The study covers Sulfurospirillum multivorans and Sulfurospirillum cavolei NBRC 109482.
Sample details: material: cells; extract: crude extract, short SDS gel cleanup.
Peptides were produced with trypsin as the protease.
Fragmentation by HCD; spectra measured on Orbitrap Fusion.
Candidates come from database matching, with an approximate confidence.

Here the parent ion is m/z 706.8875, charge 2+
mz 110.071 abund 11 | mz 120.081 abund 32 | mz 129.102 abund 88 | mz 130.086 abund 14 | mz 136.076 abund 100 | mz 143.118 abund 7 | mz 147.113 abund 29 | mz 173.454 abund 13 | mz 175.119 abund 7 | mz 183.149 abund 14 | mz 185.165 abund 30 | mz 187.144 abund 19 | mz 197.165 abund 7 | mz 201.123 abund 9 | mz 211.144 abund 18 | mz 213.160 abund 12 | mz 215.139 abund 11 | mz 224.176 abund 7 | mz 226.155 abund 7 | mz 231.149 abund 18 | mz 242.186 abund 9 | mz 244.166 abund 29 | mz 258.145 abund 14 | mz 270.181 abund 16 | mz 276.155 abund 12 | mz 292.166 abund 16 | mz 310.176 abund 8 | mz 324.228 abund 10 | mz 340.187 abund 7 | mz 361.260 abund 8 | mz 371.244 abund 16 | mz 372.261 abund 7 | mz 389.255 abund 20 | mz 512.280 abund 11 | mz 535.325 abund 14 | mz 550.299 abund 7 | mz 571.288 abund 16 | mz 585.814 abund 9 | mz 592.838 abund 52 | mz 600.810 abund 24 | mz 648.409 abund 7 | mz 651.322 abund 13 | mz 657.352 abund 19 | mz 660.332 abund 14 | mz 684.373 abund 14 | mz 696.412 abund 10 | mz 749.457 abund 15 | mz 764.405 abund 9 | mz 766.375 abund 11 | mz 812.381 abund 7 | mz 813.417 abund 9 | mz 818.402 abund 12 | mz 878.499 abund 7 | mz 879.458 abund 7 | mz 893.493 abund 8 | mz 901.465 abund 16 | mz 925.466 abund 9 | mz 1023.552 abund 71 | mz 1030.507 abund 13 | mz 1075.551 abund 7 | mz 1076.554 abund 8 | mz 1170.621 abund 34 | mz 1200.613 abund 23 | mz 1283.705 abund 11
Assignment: VLGLEHIMMIEK (almost certain, 99%)
Modifications: none
Chemical formula: C63H109N15O17S2
Matched intensity: 32%
Backbone bonds with an ion: 10 of 11
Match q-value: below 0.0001
Residues the ladder does not order: M9-I10
Explained peaks: 129.102 y1-H2O; 185.165 a2; 147.113 y1; 600.810 y10++; 1200.613 y10; 657.352 y11++; 901.465 y7; 270.181 b3; 130.086 y1-NH3; 258.145 y2-H2O; 1030.507 y8; 651.322 y5; 276.155 y2; 213.160 b2; 110.071 immonium H; 764.405 y6; 242.186 a3; 893.493 b8
Probable co-eluting peptide: KLFPLEIGGFYK (2+), giving 310.176 y2; 389.255 b3; 571.288 y5; 684.373 y6; 813.417 y7; 1023.552 y9; 1170.621 y10; 1283.705 y11